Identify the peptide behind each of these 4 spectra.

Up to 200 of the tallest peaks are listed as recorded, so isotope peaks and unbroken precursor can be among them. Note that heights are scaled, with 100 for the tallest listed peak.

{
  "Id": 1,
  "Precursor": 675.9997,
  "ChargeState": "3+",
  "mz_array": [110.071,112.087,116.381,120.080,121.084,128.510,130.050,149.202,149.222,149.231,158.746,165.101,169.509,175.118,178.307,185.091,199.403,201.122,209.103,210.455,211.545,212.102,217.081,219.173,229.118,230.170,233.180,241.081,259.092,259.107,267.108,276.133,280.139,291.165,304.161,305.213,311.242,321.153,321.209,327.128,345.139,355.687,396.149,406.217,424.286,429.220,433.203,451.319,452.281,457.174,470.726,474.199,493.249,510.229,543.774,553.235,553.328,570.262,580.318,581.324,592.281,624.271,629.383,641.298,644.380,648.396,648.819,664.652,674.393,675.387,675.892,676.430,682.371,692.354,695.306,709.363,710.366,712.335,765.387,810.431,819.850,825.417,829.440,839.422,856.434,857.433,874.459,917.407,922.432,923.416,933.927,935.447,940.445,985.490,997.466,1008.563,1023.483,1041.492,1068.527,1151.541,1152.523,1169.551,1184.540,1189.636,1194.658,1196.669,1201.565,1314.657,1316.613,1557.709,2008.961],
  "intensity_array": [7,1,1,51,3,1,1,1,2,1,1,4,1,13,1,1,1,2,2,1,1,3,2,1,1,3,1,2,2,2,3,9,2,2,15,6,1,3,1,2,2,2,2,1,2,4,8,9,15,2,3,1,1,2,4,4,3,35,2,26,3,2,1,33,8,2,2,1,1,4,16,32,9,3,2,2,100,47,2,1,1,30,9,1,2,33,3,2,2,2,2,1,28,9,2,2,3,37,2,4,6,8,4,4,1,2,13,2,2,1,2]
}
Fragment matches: y1 = 175.118, y2 = 304.161, y3 = 433.203, y4 = 570.262, y5 = 641.298, y5²⁺ = 321.153, y6 = 712.335, y7 = 825.417, y8 = 940.445, y8²⁺ = 470.726, y9 = 1041.492, y10 = 1169.551, y11 = 1316.613, b1 = 452.281, b2 = 581.324, b3 = 710.366, b4 = 857.433, b5 = 985.490, b7 = 1201.565, b8 = 1314.657, y4-NH3 = 553.235, y5-NH3 = 624.271, y6-NH3 = 695.306, y8-H2O = 922.432, y8-NH3 = 923.416, y9-H2O = 1023.483, y10-H2O = 1151.541, y10-NH3 = 1152.523, b3-H2O = 692.354, b4-H2O = 839.422, b6-H2O = 1068.527, b7-NH3 = 1184.540, a1 = 424.286, a2 = 553.328, a3 = 682.371, a4 = 829.440, int(DL-CO) = 201.122, int(AH) = 209.103, int(TD) = 217.081, int(DL) = 229.118, int(EE-H2O) = 241.081, int(EE) = 259.092, int(HE) = 267.108, int(FQ) = 276.133, int(AAH) = 280.139, int(QTD-H2O) = 327.128, int(QTD) = 345.139, int(HEE) = 396.149, Imm-H = 110.071, Imm-R-NH3 = 112.087, Imm-F = 120.080, cleaved tag = 305.213, Imm-F iso1 = 121.084
Call: (+304.21)-FEEFQTDLAAHEER [high]

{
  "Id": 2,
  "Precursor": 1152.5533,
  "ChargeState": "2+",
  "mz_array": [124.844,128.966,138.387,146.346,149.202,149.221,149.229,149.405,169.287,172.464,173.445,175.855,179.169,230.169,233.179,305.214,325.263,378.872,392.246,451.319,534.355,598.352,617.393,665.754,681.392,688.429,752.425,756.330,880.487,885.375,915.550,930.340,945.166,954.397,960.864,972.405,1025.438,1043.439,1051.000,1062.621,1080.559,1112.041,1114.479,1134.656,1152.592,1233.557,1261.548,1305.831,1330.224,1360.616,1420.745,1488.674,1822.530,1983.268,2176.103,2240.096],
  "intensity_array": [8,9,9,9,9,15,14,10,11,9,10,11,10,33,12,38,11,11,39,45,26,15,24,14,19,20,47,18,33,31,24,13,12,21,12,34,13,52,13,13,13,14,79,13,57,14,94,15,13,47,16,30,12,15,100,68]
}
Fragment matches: y1 = 451.319, y2 = 598.352, b1 = 392.246, b4 = 756.330, b5 = 885.375, b6 = 972.405, b7 = 1043.439, b8 = 1114.479, b9 = 1261.548, b10 = 1360.616, b11 = 1488.674, y2-CH4SO = 534.355, y3-CH4SO = 681.392, y4-CH4SO = 752.425, y5-CH4SO = 880.487, b6-H2O = 954.397, b7-H2O = 1025.438, a9 = 1233.557, cleaved tag = 305.214
Call: [+304.2071]-SC[+45.9877]TNESAAFVQAM[+15.9949]M[+15.9949]K[+304.2071] [fairly high]

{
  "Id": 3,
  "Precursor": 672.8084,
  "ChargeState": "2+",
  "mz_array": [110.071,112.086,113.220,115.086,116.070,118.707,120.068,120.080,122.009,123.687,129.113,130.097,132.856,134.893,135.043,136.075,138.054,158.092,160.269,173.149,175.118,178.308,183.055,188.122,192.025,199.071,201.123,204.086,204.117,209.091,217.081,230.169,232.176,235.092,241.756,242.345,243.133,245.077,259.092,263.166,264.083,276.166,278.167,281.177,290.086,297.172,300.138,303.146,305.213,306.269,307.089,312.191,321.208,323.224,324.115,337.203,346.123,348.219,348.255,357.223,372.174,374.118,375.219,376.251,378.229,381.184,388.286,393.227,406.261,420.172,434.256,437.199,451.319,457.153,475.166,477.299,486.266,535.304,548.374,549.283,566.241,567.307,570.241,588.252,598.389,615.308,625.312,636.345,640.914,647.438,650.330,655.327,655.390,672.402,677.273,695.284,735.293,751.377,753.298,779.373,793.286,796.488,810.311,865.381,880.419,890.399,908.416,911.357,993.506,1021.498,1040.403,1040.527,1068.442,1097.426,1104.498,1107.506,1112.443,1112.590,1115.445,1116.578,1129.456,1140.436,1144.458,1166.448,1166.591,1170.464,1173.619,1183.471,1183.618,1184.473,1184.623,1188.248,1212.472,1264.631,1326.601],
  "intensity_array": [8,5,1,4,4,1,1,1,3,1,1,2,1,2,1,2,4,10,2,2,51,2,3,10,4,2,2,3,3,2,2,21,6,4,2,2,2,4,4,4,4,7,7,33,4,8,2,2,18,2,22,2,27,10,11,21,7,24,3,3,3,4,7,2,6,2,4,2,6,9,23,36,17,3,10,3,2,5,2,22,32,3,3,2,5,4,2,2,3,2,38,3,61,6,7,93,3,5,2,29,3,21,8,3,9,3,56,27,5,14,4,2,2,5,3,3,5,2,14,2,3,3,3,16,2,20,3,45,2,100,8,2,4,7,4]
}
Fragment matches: y1 = 175.118, y2 = 324.115, y3 = 437.199, y4 = 566.241, y5 = 695.284, y6 = 810.311, y7 = 911.357, b1 = 434.256, b2 = 535.304, b3 = 650.330, b4 = 779.373, b5 = 908.416, b6 = 1021.498, y1-NH3 = 158.092, y2-NH3 = 307.089, y3-NH3 = 420.172, y5-H2O = 677.273, y6-NH3 = 793.286, b5-H2O = 890.399, a1 = 406.261, a4 = 751.377, a5 = 880.419, a6 = 993.506, int(TDE) = 346.123, int(EEL) = 372.174, int(DEE) = 374.118, int(TDEE) = 475.166, Imm-R-NH3 = 112.086, Imm-R = 129.113, cleaved tag = 305.213
Call: [+304.2071]-ETDEELC[+45.9877]R [fairly high]

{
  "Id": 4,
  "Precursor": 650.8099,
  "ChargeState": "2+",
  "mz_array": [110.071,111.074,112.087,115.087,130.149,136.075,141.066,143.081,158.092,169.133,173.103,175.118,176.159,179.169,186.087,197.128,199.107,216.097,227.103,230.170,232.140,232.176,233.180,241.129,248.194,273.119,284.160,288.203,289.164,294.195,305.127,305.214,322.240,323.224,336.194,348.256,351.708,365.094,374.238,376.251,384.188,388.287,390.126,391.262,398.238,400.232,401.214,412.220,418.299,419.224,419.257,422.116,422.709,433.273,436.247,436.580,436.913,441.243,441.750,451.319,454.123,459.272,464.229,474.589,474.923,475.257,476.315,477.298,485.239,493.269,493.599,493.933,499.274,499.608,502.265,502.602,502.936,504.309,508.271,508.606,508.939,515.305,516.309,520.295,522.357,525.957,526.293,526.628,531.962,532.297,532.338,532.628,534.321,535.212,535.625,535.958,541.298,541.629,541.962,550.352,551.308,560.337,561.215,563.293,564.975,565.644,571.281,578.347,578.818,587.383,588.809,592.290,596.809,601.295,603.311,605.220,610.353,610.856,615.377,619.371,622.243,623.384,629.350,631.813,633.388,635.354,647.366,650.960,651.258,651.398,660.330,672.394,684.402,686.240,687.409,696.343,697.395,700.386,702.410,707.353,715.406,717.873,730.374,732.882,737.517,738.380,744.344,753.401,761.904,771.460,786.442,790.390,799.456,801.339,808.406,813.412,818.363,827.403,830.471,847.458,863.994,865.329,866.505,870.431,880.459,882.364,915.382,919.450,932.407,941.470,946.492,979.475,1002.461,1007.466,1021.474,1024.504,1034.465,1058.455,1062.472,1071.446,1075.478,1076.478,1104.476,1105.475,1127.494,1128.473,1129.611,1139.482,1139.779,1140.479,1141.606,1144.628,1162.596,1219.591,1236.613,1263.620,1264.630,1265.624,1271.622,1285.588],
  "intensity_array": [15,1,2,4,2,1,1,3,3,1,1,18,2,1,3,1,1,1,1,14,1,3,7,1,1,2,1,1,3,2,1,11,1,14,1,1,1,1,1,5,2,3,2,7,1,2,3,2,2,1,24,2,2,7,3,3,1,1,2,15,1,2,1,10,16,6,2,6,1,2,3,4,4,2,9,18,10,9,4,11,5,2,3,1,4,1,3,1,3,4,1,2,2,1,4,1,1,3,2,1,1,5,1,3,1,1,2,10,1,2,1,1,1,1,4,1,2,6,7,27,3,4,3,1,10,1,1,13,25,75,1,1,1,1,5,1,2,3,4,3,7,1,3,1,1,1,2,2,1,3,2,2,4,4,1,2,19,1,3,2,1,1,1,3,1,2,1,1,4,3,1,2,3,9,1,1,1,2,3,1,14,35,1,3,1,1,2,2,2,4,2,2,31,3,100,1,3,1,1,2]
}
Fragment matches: y1 = 175.118, y5 = 686.240, y7 = 882.364, b1 = 419.257, b2 = 516.309, b3 = 615.377, b4 = 702.410, b5 = 830.471, b6 = 979.475, y1-NH3 = 158.092, y2-NH3 = 305.127, y3-NH3 = 454.123, y4-CH4SO = 535.212, y5-CH4SO = 622.243, y7-CH4SO = 818.363, y7-NH3 = 865.329, b4-H2O = 684.402, a1 = 391.262, a3 = 587.383, Imm-R-NH3 = 112.087, cleaved tag = 305.214
Call: [+304.2071]-NPVSQC[+45.9877]M[+15.9949]R [fairly high]

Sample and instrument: The sample was taken from Mus musculus. Cleavage enzyme: trypsin. Data were collected on Orbitrap Fusion Lumos.